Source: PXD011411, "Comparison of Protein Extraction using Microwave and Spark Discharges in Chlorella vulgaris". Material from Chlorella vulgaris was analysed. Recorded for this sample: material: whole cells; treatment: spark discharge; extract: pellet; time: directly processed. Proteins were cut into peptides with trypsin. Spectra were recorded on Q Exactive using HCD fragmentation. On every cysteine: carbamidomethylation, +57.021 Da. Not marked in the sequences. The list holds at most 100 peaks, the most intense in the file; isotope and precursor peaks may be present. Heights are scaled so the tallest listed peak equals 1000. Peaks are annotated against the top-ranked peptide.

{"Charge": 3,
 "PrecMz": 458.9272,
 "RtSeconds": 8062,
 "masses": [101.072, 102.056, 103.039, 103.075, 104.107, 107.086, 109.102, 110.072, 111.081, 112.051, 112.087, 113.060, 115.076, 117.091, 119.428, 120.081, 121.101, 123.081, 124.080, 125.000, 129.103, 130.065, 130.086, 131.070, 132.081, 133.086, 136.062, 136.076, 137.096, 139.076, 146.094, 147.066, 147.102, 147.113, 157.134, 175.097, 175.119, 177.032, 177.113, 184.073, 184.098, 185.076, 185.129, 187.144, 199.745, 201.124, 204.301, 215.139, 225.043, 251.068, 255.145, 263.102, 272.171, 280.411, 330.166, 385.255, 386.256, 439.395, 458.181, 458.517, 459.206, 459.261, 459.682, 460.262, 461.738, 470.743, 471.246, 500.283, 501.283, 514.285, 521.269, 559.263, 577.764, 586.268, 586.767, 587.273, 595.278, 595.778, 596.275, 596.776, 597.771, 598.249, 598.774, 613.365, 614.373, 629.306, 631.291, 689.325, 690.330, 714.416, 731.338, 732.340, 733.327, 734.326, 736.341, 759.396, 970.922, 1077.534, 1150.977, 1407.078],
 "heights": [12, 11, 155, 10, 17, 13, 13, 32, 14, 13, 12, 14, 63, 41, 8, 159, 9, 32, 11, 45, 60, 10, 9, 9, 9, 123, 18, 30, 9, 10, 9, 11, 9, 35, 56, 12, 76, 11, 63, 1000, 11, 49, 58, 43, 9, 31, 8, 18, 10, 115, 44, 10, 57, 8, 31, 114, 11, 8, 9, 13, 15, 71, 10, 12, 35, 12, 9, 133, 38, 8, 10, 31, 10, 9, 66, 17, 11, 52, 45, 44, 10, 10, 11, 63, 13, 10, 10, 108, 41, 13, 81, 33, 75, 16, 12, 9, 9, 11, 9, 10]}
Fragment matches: 175.119 = y1 +R, 272.171 = y2 +P, 385.255 = y3 +I, 500.283 = y4 +D, 613.365 = y5 +I, 714.416 = y6 +T, 185.129 = b2 +LA, 514.285 = b5 +LTD, 255.145 = y2-NH3, 157.134 = a2, 330.166 = int(LTD), 112.087 = R-NH3 immonium, 120.081 = F immonium, 386.256 = y3 iso1, 501.283 = y4 iso1, 614.373 = y5 iso1
Peptide: LALTDFTIDIPR
Est. probability: 0.99
Monoisotopic mass: 1373.7555 Da
Mass error: +3.1 ppm
Explained intensity: 22%
Bonds covered: 8 of 11
Protein: Large ribosomal subunit protein eL14 domain-containing protein (D9Q98_005736, A0A9D4YW79)
Position in protein: 54-65
Measured neutral mass: 1373.760 Da